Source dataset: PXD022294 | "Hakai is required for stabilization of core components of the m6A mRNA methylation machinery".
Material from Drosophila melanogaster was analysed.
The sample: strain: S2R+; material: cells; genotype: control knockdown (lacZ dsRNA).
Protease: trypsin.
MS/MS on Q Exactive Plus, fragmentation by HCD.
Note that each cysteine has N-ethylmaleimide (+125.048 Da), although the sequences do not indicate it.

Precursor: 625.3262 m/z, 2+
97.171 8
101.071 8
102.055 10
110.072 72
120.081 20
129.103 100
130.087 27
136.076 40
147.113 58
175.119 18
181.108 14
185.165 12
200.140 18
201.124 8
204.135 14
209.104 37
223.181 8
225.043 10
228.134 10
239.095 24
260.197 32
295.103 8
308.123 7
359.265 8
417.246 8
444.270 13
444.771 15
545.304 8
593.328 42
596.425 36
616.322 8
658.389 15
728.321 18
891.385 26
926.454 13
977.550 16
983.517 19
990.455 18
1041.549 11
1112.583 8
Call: HAMM[+15.9949]QLYVLK - medium; or HAM[+15.9949]MQLYVLK - very low
Localization is not certain.
From protein: AT25231p (Strip, Q8IRD5); Organism: Drosophila melanogaster; Neutral mass: 1248.638 Da
Peak labels, assuming the first:
101.071  immonium Q
110.072  immonium H
129.103  y1-H2O
130.087  y1-NH3
136.076  immonium Y
147.113  y1
181.108  a2
209.104  b2
260.197  y2
308.123  b5++
359.265  y3
593.328  prec-CH4SO++
616.322  prec-H2O++
728.321  b6
891.385  b7
926.454  b8-CH4SO
977.550  y8-CH4SO
990.455  b8
1041.549  y8
1112.583  y9